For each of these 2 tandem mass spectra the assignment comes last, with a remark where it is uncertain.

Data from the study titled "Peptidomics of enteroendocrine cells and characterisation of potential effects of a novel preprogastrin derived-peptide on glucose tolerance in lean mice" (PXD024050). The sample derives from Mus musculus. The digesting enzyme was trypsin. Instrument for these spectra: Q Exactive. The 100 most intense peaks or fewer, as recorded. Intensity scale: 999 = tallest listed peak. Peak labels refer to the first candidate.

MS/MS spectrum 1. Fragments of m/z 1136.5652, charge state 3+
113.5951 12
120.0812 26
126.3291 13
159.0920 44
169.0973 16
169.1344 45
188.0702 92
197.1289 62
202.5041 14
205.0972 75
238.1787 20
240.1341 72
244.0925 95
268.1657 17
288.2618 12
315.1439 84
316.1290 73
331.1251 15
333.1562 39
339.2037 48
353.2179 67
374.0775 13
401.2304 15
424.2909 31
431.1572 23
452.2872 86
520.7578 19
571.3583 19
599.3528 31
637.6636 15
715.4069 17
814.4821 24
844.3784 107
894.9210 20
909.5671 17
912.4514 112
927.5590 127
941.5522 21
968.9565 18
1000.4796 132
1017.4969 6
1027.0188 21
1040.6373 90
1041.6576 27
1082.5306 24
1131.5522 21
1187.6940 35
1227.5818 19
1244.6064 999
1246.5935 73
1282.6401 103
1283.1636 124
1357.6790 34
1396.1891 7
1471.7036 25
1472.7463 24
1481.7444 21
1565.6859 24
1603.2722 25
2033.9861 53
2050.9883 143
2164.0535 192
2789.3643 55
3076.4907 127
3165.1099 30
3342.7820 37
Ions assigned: 1244.6064 = y10, 2164.0535 = b20, 2050.9883 = b19, 1000.4796 = y8, 927.5590 = b9, 844.3784 = y7, 1282.6401 = b23^2+, 244.0925 = internal-EN, 1040.6373 = b10, 452.2872 = b5, 315.1439 = y2-H2O, 205.0972 = y1, 316.1290 = y2-NH3, 240.1341 = internal-PAA, 353.2179 = internal-PAAL, 197.1289 = b2, 2033.9861 = b19-NH3, 339.2037 = b4, 169.1344 = a2, 159.0920 = Imm-W, 333.1562 = y2, 1187.6940 = b11, 1357.6790 = y11, 599.3528 = b6, 424.2909 = a5, 120.0812 = Imm-F, 1471.7036 = y12, 814.4821 = b8, 1082.5306 = b20^2+, 431.1572 = y3-NH3, 1227.5818 = y10-NH3, 571.3583 = a6, 909.5671 = b9-H2O, 268.1657 = b3, 169.0973 = internal-PA, 401.2304 = internal-PFR, 331.1251 = internal-SEN, 1017.4969 = b19-NH3^2+
Plausible peptides:
  VPAALFSKLLFTDDSDSENLPFRPEGLDQW, 0.99
PTMs: none
Matched intensity: 75%
Measured neutral mass: 3406.674 Da

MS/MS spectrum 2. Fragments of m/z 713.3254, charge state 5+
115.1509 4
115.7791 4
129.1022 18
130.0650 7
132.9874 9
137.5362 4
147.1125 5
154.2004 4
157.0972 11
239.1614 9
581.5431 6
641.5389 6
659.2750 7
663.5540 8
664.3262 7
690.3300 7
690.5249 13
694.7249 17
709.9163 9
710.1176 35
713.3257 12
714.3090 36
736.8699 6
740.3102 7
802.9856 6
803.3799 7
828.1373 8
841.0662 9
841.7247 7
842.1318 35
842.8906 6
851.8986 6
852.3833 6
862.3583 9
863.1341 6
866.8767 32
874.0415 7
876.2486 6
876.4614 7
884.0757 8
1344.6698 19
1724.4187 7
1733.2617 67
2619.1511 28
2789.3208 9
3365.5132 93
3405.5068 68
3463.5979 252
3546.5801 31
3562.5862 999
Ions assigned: 3562.5862 = prec, 3365.5132 = y31-H3PO4, 710.1176 = prec-NH3^5+ 13C, 2619.1511 = y24, 1344.6698 = y12, 129.1022 = a2, 713.3257 = prec^5+, 157.0972 = b2, 709.9163 = prec-NH3^5+, 664.3262 = y12-NH3^2+, 659.2750 = b18^3+, 740.3102 = b20^3+, 851.8986 = y15^2+, 736.8699 = y13^2+, 842.8906 = y15-H2O^2+, 147.1125 = y1
Plausible peptides:
  VGNEKWTEGGGHS(ph)REGVDDQESLRPSNQQASK, 0.30
  VGNEKWTEGGGHSREGVDDQESLRPS(ph)NQQASK, 0.05
  VGNEKWTEGGGHSREGVDDQESLRPSNQQAS(ph)K, 0.05
  VGNEKWTEGGGHSREGVDDQES(ph)LRPSNQQASK, 0.05
Measured neutral mass: 3561.591 Da